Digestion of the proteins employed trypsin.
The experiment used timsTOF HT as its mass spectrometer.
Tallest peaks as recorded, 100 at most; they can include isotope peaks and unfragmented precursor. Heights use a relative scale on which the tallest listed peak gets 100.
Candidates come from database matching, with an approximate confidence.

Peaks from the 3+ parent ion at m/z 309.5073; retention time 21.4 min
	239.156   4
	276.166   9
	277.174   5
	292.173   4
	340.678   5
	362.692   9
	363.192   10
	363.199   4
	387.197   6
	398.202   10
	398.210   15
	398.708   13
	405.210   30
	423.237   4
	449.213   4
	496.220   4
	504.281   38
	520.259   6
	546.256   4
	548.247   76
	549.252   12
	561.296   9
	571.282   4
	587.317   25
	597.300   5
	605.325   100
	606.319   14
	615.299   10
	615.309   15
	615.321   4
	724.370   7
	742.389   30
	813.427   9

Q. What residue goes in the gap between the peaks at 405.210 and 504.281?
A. The gap comes to 99.071. The residue that fits is valine (V), residue mass 99.068.

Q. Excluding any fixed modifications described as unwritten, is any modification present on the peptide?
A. No.

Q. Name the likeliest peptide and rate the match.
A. LAHTVETR
Posterior probability: 0.99
Competing matches: -

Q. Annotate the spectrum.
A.
- y2, 276.166
- y6-H2O++, 362.692
- y3-H2O, 387.197
- y7-H2O++, 398.210
- y7-H2O++ M+1, 398.708
- y3, 405.210
- b4, 423.237
- y4, 504.281
- y5-H2O, 587.317
- y5, 605.325
- y6-H2O, 724.370
- y6, 742.389
- y7, 813.427

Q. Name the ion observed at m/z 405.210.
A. m/z 405.210 = y3; the last 3 residues (ETR), charge 1+.

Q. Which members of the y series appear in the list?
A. y2, y3, y4, y5, y6 and y7.

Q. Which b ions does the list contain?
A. b4.